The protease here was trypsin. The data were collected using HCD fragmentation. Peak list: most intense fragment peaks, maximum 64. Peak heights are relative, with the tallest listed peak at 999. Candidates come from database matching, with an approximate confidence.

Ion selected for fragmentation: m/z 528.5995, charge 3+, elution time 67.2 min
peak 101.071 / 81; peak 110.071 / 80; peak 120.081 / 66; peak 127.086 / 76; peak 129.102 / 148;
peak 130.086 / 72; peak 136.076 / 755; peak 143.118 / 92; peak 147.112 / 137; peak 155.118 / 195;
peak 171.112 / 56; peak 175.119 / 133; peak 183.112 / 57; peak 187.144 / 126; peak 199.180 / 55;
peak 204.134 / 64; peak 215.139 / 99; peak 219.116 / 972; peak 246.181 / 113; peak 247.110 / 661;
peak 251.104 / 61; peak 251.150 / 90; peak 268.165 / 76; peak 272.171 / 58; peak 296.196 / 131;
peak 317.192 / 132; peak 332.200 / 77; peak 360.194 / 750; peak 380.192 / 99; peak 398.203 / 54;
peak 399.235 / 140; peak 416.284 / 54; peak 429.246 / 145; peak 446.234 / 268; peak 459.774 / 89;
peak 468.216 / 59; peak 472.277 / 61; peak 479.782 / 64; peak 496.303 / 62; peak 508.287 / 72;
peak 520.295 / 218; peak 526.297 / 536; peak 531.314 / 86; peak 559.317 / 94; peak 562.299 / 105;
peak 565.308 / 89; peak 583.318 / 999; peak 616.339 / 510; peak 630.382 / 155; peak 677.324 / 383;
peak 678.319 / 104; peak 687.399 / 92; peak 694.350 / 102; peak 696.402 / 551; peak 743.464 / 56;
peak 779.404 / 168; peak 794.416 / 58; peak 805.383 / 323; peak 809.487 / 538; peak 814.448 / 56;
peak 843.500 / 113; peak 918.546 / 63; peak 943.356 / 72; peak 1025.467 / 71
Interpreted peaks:
175.119 y1
317.192 y3
446.234 y4
559.317 y5
616.339 y6
779.404 y7
399.235 b3
562.299 b4
677.324 b5
805.383 b6
1025.467 b8
101.071 immonium Q
136.076 immonium Y
Candidates:
- REIYDQYGLEAAR 99%
Mods: none | Chemical formula: C69H106N20O23 | Matched intensity: 26% | Precursor neutral mass: 1582.777 Da | Stretches of unproven order: R1-I3